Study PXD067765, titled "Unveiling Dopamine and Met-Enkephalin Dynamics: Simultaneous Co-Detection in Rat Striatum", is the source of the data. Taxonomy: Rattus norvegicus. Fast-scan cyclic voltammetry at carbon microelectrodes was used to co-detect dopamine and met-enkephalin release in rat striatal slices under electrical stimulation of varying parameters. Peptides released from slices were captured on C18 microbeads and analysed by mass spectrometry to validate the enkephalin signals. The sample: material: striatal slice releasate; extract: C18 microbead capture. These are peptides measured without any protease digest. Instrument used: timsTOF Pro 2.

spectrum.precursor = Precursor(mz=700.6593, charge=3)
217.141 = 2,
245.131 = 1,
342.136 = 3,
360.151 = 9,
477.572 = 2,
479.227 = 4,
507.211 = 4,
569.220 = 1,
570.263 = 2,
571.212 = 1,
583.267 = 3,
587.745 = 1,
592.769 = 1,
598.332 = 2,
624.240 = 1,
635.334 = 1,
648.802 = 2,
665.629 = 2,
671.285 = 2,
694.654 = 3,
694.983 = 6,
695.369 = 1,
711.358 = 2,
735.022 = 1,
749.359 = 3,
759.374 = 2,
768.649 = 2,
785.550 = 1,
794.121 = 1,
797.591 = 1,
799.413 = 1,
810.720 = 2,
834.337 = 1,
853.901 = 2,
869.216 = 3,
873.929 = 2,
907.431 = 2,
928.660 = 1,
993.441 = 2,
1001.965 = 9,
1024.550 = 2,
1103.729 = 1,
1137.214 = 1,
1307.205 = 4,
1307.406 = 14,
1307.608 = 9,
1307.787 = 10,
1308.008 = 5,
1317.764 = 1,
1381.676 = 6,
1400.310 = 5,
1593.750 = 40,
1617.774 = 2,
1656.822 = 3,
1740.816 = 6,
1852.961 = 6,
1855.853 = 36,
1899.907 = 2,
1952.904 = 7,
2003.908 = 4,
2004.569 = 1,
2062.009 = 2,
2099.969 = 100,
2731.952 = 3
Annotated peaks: [(2099.969, "parent"), (1593.750, "y_15"), (1855.853, "y_17"), (1001.965, "y_18²⁺"), (360.151, "b_3"), (1952.904, "b_18"), (694.983, "parent-NH3³⁺"), (1740.816, "y_16"), (1381.676, "y_13"), (479.227, "a_4"), (507.211, "b_4"), (342.136, "y_3"), (583.267, "y_6"), (694.654, "parent-H2O³⁺"), (1024.550, "y_10"), (711.358, "y_7"), (759.374, "b_13²⁺"), (217.141, "a_2"), (993.441, "y_18-NH3²⁺"), (245.131, "b_2"), (834.337, "b_7")]
Proposed peptide: PFDFPDDNQNAKKVAAGHE
Confidence: high
Backbone bonds with an ion: 11 of 18 | Protein: Gap junction alpha-1 protein (Gja1, P08050) | Residues: 334-352 | Species: Rattus norvegicus | Measured neutral mass: 2098.956 Da | Order not fixed by the main ion series: P5-D6, N8-Q9, N10-K12, V14-A16, G17-H18